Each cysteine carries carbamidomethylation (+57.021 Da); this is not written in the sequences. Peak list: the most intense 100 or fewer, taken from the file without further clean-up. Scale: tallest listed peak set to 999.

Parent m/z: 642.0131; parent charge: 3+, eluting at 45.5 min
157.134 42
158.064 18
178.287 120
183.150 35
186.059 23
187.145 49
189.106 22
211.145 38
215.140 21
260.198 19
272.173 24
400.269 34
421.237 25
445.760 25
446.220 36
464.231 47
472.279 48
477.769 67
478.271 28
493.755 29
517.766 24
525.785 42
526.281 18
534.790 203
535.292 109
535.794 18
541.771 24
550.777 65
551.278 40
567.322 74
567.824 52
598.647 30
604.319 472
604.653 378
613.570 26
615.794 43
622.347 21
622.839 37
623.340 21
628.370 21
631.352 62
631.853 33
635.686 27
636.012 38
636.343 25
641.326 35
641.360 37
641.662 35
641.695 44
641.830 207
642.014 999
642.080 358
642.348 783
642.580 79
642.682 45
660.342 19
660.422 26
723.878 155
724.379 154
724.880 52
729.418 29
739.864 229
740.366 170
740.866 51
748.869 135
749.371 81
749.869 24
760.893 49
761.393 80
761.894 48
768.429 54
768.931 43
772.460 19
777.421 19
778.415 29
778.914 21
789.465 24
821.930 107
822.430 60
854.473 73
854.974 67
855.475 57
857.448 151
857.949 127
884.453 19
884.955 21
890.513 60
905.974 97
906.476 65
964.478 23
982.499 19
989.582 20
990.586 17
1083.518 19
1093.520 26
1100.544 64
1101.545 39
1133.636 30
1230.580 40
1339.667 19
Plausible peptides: {"LPASILVHENSYQPLDK": 0.99}
Mods: none
Error: +3.8 ppm
Intensity explained: 46%
Cleavages seen: 8 of 16
Protein match: Oxygen-insensitive NADPH nitroreductase (nfsA, P17117)
Location: 170-186
Species: Escherichia coli
Residues the ladder does not order: I5-V7, N10-Q13, P14-K17
Fragment assignments:
ion	m/z
p^3	642.01
p^3 M+1	642.35
y16^3	604.32
y16^3 M+1	604.65
y15^2	857.45
y15^2 M+1	857.95
y14^2	821.93
y16^2	905.97
y16^2 M+1	906.48
y14^2 M+1	822.43
y4	472.28
p^3 M+2	642.68
y10^2	615.79
y10	1230.58
p-H2O^3	636.01
b2	211.15
a2	183.15
y13^2	778.42
y9	1093.52
p-H2O^3 M+1	636.34
y8	964.48
y13^2 M+1	778.91

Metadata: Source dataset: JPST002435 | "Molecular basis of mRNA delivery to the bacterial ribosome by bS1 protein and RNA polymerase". The sample was prepared from Escherichia coli. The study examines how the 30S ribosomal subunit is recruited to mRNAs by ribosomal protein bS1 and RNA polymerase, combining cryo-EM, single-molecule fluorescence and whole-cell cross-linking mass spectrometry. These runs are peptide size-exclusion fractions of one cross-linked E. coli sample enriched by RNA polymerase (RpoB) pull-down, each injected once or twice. Conditions of this sample: fraction: peptide SEC fraction 8. The protease used was trypsin. The instrument was Orbitrap Fusion Lumos, and the fragmentation method was HCD.